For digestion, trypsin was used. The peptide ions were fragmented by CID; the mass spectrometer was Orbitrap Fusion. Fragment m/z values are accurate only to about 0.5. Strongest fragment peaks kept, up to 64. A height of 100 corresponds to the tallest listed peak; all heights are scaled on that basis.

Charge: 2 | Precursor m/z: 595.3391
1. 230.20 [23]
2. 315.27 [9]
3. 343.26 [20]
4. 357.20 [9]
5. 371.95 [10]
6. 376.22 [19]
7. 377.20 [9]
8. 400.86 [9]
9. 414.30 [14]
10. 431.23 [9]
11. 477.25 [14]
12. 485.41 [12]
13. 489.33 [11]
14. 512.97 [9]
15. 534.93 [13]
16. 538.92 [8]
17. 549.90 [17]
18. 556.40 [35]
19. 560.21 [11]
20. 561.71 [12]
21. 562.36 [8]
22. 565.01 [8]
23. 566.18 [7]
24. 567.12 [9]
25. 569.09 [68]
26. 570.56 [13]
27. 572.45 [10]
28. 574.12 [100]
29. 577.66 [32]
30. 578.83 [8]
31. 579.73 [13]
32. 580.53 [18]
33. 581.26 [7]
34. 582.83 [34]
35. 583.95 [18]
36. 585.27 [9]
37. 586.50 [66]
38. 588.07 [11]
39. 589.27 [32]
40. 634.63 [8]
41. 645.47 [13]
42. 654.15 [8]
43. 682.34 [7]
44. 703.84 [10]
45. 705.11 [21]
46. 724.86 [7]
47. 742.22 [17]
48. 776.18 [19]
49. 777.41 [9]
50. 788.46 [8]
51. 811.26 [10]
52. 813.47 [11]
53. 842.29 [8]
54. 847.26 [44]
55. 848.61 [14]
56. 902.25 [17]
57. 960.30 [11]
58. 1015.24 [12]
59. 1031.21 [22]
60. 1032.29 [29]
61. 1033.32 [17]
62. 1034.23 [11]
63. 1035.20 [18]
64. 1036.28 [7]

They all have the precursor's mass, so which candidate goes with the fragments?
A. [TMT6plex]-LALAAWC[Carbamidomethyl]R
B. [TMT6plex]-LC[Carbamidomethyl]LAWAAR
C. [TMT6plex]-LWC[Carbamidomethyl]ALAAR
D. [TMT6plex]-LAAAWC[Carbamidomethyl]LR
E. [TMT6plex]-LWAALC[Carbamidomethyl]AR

D, peptide [TMT6plex]-LAAAWC[Carbamidomethyl]LR. Compare the matched b and y ions: 5 for A, 4 for B, 3 for C, 11 for D and 3 for E.

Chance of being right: 99%
Explained peaks: 343.26 (b1); 414.30 (b2); 556.40 (b4); 586.50 (p-H2O 2+); 705.11 (y5); 742.22 (b5); 776.18 (y6); 847.26 (y7); 902.25 (b6); 1015.24 (b7)